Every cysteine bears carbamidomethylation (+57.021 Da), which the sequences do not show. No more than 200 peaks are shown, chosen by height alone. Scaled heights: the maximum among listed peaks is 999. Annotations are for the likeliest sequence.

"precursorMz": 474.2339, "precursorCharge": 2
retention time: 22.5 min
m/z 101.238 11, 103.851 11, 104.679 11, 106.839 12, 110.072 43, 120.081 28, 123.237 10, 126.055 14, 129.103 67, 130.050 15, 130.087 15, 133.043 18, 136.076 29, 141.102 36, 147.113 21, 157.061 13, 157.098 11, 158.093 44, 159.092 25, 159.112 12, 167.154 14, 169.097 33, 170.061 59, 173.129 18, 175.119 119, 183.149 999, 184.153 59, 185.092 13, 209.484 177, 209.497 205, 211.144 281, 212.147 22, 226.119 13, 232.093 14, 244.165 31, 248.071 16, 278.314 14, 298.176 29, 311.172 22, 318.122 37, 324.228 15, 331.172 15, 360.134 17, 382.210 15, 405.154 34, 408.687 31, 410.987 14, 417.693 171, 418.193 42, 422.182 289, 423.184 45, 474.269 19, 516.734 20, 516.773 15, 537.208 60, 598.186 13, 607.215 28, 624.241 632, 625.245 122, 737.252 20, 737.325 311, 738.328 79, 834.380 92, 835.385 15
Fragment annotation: y1 +R = 175.119, y3 +SC = 422.182, y4 +D = 537.208, y5 +S = 624.241, y6 +I = 737.325, y7 +P = 834.380, y7^2+ = 417.693, b2 +LP = 211.144, b3 +I = 324.228, y1-NH3 = 158.093, y2-NH3 = 318.122, y3-NH3 = 405.154, y5-NH3 = 607.215, y7-H2O^2+ = 408.687, a2 = 183.149, int. SC = 248.071, int. PIS = 298.176, imm C(cam) = 133.043, a2 M+1 = 184.153, b2 M+1 = 212.147, y7^2+ M+1 = 418.193, y3 M+1 = 423.184, y5 M+1 = 625.245, y6 M+1 = 738.328, y7 M+1 = 835.385
Call: LPISDSCR (almost certain)
Modified residues: only the fixed ones | Calculated mass: 946.4542 Da | Precursor error: -1.0 ppm | Explained intensity: 76% | Bonds covered: 6 of 7 | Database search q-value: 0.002 | Neutral mass: 946.453 Da | Peptide ends: one end was not made by the enzyme | Order not fixed by the main ion series: S6-C7

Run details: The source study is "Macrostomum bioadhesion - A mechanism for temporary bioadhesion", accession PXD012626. The analysed material came from Macrostomum lignano. Sample details: strain: DV1. Cleaved with trypsin. Instrument used: Q Exactive. Fragmentation used: HCD.